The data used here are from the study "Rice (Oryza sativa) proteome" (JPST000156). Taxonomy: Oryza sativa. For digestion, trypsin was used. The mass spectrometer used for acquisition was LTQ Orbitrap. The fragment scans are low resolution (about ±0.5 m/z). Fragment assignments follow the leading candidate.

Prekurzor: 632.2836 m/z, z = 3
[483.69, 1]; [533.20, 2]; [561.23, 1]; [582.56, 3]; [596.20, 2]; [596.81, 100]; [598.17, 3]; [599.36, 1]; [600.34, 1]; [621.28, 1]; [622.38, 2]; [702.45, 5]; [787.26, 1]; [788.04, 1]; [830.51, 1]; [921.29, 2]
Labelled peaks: b10++ 533.20 | b5 596.20 | b11++ 596.81 | y6 702.45
Candidate sequences:
1) ENQHSDAALVQPDDEAR [probable]
Modified residues: none
Precursor mass error: -8.6 ppm
Bond coverage: 3 of 16
Residues whose order the peaks leave open: E1-S5, D6-V10, P12-R17